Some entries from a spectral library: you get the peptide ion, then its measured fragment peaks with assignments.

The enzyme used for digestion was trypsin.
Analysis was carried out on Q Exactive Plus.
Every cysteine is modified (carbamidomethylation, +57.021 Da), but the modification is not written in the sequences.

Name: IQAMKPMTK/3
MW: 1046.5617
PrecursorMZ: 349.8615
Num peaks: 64
74.061 16 y1²⁺
84.045 29 imm Q-NH3
84.081 230 imm K-NH3
86.097 999 imm L/I
87.056 39
101.071 15 imm Q
101.108 20 imm K
102.055 23
104.053 31 imm M
110.072 46
127.087 33
129.102 306 y1-H2O
130.086 91 y1-NH3
131.118 40
136.076 14
147.113 121 y1
155.082 17
156.077 15
167.045 26
171.113 24
173.128 25
175.090 29
175.119 18
187.144 19
201.122 22
202.082 23
215.140 21
230.150 32 y2-H2O
242.150 22 b2
244.165 78
245.114 17
248.161 46 y2
260.143 17 internal MK
262.140 58
271.141 20
313.184 25 b3
315.204 14
342.176 17
343.233 28
368.197 16 y6²⁺
373.172 167
379.202 17 y3
391.182 65
429.246 14
440.249 26
451.266 15
458.245 15 y4-H2O
458.741 48 y8-H2O²⁺
476.254 134 y4
503.328 14
504.266 23
526.298 61
527.280 22
528.315 30
544.308 26
564.352 16
585.335 266
594.360 26
604.347 49 y5
632.374 34
735.390 22 y6
806.425 33 y7
917.461 82 y8-NH3
932.517 17
Reliability: 99%

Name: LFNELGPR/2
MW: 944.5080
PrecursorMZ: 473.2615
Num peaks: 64
70.066 74 imm P
72.082 157
84.045 22 imm E-H2O
84.082 21
86.097 858 imm L/I
87.056 40 imm N
88.040 17
92.017 51
101.071 14
102.055 18 imm E
104.053 21
110.072 35
113.060 48
120.081 480 imm F
122.081 14
123.117 67
129.102 32
130.086 15
136.076 33
147.113 24
160.042 33
173.128 21
175.119 77 y1
176.020 61
178.053 59
199.180 19
201.124 19
210.026 32
212.040 52
214.120 19
215.119 14
227.102 17
227.175 26
229.118 32
233.164 531 a2
244.093 46 internal NE
255.145 34 y2-NH3
260.112 443
261.159 145 b2
262.056 42
262.117 32 internal FN
272.172 32 y2
296.924 24
312.166 36 y3-NH3
329.192 202 y3
375.200 28 b3
403.232 17
441.216 18
442.276 255 y4
456.062 24
459.225 18
514.258 14
531.285 27
553.307 14 y5-H2O
571.317 163 y5
588.293 17
613.232 15
668.332 99 y6-NH3
685.362 999 y6
696.327 22
731.404 23
815.396 38 y7-NH3
832.427 310 y7
843.400 15
Reliability: 99%